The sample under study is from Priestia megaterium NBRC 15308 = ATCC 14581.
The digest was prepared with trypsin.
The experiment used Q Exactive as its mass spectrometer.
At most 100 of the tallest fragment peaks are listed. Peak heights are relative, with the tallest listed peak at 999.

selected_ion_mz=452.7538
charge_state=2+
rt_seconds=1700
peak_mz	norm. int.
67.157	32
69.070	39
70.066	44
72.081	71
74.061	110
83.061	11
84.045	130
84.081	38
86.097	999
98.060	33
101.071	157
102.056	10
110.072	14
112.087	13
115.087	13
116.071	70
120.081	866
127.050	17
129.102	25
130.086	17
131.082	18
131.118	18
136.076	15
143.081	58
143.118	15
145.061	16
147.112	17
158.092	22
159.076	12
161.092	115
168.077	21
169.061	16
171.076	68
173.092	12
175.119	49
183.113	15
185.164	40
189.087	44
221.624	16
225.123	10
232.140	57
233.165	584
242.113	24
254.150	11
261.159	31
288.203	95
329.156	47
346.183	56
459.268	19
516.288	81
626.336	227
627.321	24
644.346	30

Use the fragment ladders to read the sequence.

With m/z 452.7538 and charge 2+, the precursor has a neutral mass of 903.493 Da.

For the y series, read from the C-terminus and start from water plus a proton (19.018):
y1 175.119: +156.101 = R
y2 232.140: +57.021 = G
y3 346.183: +114.043 = N
y4 459.268: +113.085 = L/I
y5 516.288: +57.020 = G
y6 644.346: +128.058 = Q
Spacing between the final y ion and MH+: 260.15 = maybe F + L/I; order not shown

Result: (260.15 Da)QGLNGR, incomplete where a mass is shown. Any L could be I.

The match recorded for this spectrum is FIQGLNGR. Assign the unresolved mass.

260.15 = FI (calculated 260.152)
Its calculated mass is 903.493 Da, and the precursor gives 903.493.

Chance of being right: 0.99
Peaks accounted for:
86.097 L/I immonium
120.081 F immonium
233.165 a_2
101.071 Q immonium
84.045 Q-17 immonium
516.288 y_5
232.140 y_2
346.183 y_3
175.119 y_1
329.156 y_3-17
261.159 b_2
644.346 y_6
627.321 y_6-17
158.092 y_1-17
459.268 y_4
221.624 y_4-17(2+)
112.087 R-17 immonium